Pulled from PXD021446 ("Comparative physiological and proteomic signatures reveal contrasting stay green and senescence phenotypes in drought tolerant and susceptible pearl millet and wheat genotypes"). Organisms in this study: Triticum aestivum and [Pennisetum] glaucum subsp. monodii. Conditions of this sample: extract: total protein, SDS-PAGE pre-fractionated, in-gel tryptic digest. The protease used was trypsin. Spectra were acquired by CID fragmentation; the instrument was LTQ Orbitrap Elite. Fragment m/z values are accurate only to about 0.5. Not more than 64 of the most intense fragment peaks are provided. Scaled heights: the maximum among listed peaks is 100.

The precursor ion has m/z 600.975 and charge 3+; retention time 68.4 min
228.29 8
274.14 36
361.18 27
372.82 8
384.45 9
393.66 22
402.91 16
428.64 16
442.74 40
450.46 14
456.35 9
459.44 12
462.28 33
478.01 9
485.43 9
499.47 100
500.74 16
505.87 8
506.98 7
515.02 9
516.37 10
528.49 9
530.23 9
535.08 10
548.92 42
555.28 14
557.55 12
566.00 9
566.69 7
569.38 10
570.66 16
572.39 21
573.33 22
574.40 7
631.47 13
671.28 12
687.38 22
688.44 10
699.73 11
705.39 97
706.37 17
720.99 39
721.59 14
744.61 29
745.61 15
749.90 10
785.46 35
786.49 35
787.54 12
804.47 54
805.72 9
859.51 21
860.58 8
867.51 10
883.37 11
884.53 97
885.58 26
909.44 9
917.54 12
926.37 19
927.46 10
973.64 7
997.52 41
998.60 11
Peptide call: LENQK(+43.01)EVIVDQTGER [85%] / another sequence or form [15%]
Modified residues: carbamylation on K5 | Formula: C74H125N23O29 | Calculated mass: 1799.9014 Da | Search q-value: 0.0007 | Observed mass: 1799.903 Da | Order not shown by the fragments: L1-Q4, K5-E6, D10-Q11, G13-R15
Matched peaks:
- 499.47: b8++
- 705.39: y6
- 884.53: b7
- 804.47: y7
- 548.92: b9++
- 997.52: b8
- 442.74: b7++
- 720.99: b12++
- 785.46: b6
- 462.28: y4
- 361.18: y3
- 885.58: b7 isotope
- 573.33: y10++ or y5-NH3
- 687.38: y6-H2O
- 706.37: y6 isotope
- 402.91: y7++
- 917.54: y8
- 459.44: y8++
- 998.60: b8 isotope
- 688.44: y6-H2O isotope
- 485.43: b4